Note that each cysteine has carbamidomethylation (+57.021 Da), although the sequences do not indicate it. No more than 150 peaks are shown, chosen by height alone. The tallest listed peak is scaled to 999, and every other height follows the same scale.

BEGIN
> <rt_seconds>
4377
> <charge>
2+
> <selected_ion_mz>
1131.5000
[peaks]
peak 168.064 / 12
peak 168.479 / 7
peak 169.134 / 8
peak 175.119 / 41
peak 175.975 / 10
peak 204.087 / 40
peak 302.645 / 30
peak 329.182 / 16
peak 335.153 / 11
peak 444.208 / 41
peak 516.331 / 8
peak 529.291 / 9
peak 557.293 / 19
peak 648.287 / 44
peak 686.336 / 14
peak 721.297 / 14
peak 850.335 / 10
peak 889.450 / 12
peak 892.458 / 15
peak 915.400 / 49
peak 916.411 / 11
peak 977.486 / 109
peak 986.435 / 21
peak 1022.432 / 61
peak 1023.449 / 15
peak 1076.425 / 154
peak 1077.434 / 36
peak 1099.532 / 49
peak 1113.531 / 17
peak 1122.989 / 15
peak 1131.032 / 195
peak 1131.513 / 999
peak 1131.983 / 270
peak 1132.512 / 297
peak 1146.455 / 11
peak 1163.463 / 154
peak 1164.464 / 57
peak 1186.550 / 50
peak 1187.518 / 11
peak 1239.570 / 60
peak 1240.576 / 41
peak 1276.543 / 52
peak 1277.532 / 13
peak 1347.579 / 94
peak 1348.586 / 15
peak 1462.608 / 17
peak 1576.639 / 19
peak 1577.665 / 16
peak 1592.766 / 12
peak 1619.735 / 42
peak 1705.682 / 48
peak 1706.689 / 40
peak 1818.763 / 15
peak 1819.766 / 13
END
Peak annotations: 175.12 [y1 +R], 335.15 [y2 +C], 721.30 [y5 +QEE], 850.34 [y6 +E], 1076.43 [y8 +PE], 1163.46 [y9 +S], 1276.54 [y10 +L], 1347.58 [y11 +A], 1462.61 [y12 +D], 1576.64 [y13 +N], 1705.68 [y14 +E], 1818.76 [y15 +I], 329.18 [b3 +KAE], 444.21 [b4 +D], 557.29 [b5 +I], 686.34 [b6 +E], 915.40 [b8 +ND], 986.44 [b9 +A], 1099.53 [b10 +L], 1186.55 [b11 +S], 1146.46 [y9-NH3], 1122.99 [precursor-NH3++], 916.41 [b8 M+1], 1077.43 [y8 M+1], 1164.46 [y9 M+1], 1348.59 [y11 M+1], 1706.69 [y14 M+1], 1819.77 [y15 M+1]
Peptide: KAEDIENDALSPEEQEECR [99%]
Modified residues: only the fixed ones | Molecular formula: C90H144N26O40S | Monoisotopic mass: 2260.9754 Da | Matched intensity: 32% | Backbone bonds with an ion: 13 of 18 | Precursor neutral mass: 2260.985 Da

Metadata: The sample was prepared from Homo sapiens. Conditions of this sample: strain: OVISE; material: cultured cells; genotype: ARID1A mutant with tet-inducible wild-type ARID1A; treatment: vehicle (DMSO); time: 96 h; medium: RPMI 1640 with 10% fetal calf serum. Proteolysis: trypsin. Fragmentation used: HCD.